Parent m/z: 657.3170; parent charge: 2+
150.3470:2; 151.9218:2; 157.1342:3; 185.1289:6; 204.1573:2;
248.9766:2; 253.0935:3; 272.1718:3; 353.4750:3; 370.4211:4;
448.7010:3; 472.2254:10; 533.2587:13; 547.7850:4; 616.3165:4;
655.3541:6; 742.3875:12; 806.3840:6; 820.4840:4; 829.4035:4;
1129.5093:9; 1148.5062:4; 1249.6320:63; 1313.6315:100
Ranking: {"ALADHSM(ox)AQTPR": "90%"}
PTMs: oxidation on M7 | Elemental formula: C53H88N18O19S | Explained intensity: 57% | Protein's organism: Mus musculus | Neutral mass: 1312.619 Da | Order taken from the database: A1-L2, A3-D4, S6-T10, P11-R12
Assignments: {"272.1718": "y2", "806.3840": "y7", "472.2254": "y8²⁺", "1129.5093": "y10", "185.1289": "b2", "655.3541": "y6-CH4SO", "742.3875": "y7-CH4SO", "157.1342": "a2", "1313.6315": "parent"}

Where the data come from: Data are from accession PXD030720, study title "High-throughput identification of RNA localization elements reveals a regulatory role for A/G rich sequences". The biological material was derived from Mus musculus. Experimental condition: material: RNA pull-down eluate from differentiated neuronal cell lysate; extract: desthiobiotinylated RNA affinity purification. Cleavage enzyme: trypsin. What were the spectra measured on? Q Exactive HF. The peak lists were processed by MaxQuant, which moves fragments of known charge to their 1+ m/z.